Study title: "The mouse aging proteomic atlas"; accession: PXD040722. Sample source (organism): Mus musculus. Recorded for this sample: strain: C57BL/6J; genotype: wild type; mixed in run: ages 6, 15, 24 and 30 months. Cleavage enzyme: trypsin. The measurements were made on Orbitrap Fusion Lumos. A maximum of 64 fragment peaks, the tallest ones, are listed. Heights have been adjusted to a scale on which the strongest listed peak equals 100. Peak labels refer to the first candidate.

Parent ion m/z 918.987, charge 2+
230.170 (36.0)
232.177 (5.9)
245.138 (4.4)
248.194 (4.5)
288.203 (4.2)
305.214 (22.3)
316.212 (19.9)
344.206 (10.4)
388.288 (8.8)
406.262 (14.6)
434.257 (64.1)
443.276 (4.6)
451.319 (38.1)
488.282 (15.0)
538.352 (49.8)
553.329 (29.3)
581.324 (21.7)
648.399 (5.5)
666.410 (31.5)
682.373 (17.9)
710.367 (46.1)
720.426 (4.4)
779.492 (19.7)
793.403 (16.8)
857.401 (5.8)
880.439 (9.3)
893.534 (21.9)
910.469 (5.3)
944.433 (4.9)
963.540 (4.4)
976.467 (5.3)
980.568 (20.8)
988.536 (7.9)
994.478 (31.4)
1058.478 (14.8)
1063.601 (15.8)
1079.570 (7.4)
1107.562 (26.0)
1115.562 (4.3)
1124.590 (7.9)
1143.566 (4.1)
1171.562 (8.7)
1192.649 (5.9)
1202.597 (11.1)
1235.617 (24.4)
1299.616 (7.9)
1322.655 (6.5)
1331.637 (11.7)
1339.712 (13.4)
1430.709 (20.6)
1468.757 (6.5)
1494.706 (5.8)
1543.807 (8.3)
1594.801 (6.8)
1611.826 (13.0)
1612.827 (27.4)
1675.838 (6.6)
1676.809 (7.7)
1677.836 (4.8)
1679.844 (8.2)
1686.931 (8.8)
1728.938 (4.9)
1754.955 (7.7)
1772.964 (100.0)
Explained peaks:
451.319 y1 +K[TMTpro]
538.352 y2 +S
666.410 y3 +Q
779.492 y4 +L
893.534 y5 +N
980.568 y6 +S
434.257 b1 +[TMTpro]-E
581.324 b2 +F
710.367 b3 +E
857.401 b4 +M[Oxidation]
944.433 b5 +S
1058.478 b6 +N
1171.562 b7 +L
1299.616 b8 +Q
648.399 y3-H2O
963.540 y6-NH3
1063.601 y7-CH4SO
1192.649 y8-CH4SO
1339.712 y9-CH4SO
793.403 b4-CH4SO
880.439 b5-CH4SO
994.478 b6-CH4SO
1107.562 b7-CH4SO
1235.617 b8-CH4SO
1322.655 b9-CH4SO
406.262 a1
553.329 a2
682.373 a3
1143.566 a7
910.469 p-NH3²⁺
305.214 whole tag
Possible identities:
* [TMTpro]-EFEM[Oxidation]SNLQSK[TMTpro] (0.99)
PTMs: a TMTpro tag on the N-terminus, oxidation on M4 and a TMTpro tag on K10; Molecular formula: C67[13C]14H131N15[15N]4O26S; Calculated monoisotopic mass: 1835.9584 Da; Intensity explained: 60%; Observed mass: 1835.959 Da; Order not shown by the fragments: none